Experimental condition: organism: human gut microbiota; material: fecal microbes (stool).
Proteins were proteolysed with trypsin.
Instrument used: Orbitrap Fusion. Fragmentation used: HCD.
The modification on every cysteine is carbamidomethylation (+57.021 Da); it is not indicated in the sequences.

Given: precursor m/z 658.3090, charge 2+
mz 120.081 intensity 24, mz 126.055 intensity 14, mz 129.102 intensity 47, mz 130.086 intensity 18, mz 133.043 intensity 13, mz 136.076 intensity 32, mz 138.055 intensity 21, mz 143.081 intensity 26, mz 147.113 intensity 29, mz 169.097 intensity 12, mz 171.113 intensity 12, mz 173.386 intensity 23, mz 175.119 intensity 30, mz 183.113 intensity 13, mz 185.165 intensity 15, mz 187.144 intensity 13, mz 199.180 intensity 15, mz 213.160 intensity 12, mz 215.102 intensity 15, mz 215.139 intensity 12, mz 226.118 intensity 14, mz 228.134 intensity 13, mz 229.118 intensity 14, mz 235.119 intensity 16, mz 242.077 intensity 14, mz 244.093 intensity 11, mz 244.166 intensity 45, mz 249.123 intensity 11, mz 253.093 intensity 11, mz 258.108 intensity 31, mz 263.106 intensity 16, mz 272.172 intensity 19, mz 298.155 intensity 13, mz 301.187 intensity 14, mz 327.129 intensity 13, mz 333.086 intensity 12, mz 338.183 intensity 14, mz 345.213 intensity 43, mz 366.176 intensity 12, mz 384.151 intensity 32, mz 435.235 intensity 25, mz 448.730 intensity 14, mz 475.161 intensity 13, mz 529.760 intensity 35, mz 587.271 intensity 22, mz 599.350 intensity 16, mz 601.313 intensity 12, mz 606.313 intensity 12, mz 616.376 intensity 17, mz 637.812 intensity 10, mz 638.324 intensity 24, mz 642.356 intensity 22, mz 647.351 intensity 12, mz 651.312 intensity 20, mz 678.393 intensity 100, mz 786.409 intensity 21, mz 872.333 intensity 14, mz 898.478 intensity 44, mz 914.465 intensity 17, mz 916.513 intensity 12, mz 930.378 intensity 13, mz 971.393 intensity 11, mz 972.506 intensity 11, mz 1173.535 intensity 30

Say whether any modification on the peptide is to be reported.
Yes, list carbamylation on the N-terminus.

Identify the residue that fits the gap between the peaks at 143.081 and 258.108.
With a residue mass of 115.027, aspartate (D) matches the gap of 115.027.

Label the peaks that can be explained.
147.113 [y1], 244.166 [y2], 345.213 [y3], 678.393 [y6], 898.478 [y8], 529.760 [y9²⁺], 1173.535 [y10], 587.271 [y10²⁺], 143.081 [b1], 258.108 [b2], 475.161 [b4], 872.333 [b7], 129.102 [y1-H2O], 130.086 [y1-NH3], 333.086 [internal DCG], 338.183 [internal HVT], 435.235 [internal PHVT], 133.043 [immonium C(cam)], 136.076 [immonium Y]

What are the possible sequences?
1) [Carbamyl]-VDCGYPHVTPK (confidence 90%)

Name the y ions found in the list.
y1, y2, y3, y6, y8, y9 and y10.

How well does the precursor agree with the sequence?
The calculated value is m/z 658.3086, and the resulting error is +0.6 ppm.